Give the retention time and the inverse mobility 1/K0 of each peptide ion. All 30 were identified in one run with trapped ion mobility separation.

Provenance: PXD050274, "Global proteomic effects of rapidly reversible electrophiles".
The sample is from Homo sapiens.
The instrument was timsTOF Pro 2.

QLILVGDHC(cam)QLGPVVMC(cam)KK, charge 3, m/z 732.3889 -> 1/K0 0.965, RT 32.8 min
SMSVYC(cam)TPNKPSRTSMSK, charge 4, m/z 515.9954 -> 1/K0 0.790, RT 20.0 min
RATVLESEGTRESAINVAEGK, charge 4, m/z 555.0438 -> 1/K0 0.835, RT 24.7 min
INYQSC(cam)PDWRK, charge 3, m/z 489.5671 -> 1/K0 0.724, RT 22.9 min
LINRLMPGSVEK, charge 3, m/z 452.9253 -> 1/K0 0.760, RT 26.8 min
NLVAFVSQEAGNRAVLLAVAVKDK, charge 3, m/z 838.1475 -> 1/K0 1.073, RT 43.4 min
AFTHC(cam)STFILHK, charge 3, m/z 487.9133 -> 1/K0 0.759, RT 25.3 min
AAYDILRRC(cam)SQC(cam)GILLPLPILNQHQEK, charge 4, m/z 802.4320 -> 1/K0 1.016, RT 41.7 min
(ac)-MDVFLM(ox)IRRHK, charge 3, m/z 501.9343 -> 1/K0 0.744, RT 36.2 min
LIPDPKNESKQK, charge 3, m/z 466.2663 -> 1/K0 0.751, RT 16.3 min
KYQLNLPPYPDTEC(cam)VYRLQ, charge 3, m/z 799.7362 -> 1/K0 0.908, RT 37.3 min
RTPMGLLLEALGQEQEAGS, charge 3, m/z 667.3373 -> 1/K0 0.818, RT 49.8 min
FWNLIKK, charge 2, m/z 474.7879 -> 1/K0 0.793, RT 30.6 min
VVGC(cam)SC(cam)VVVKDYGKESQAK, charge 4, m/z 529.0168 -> 1/K0 0.798, RT 21.5 min
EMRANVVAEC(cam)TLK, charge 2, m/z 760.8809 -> 1/K0 0.989, RT 24.6 min
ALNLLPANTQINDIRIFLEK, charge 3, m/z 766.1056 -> 1/K0 0.963, RT 47.2 min
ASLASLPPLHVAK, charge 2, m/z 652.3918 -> 1/K0 1.006, RT 31.5 min
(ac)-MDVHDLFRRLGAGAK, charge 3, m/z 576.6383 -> 1/K0 0.792, RT 39.7 min
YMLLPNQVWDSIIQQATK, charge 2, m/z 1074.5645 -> 1/K0 1.192, RT 53.9 min
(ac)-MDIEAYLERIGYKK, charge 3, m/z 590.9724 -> 1/K0 0.797, RT 44.9 min
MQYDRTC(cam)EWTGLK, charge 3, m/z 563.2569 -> 1/K0 0.778, RT 28.1 min
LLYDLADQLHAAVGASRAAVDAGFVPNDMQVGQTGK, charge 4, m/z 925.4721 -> 1/K0 1.106, RT 45.2 min
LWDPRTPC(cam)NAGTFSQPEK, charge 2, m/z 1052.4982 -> 1/K0 1.158, RT 29.5 min
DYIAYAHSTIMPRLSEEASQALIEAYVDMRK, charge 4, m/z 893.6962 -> 1/K0 1.086, RT 48.6 min
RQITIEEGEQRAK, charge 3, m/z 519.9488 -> 1/K0 0.803, RT 17.4 min
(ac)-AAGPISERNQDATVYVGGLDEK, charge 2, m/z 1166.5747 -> 1/K0 1.234, RT 33.4 min
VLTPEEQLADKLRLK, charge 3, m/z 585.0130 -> 1/K0 0.842, RT 34.1 min
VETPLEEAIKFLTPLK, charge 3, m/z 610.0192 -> 1/K0 0.887, RT 53.5 min
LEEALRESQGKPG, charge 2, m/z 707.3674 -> 1/K0 0.939, RT 18.9 min
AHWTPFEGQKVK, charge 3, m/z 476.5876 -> 1/K0 0.770, RT 23.6 min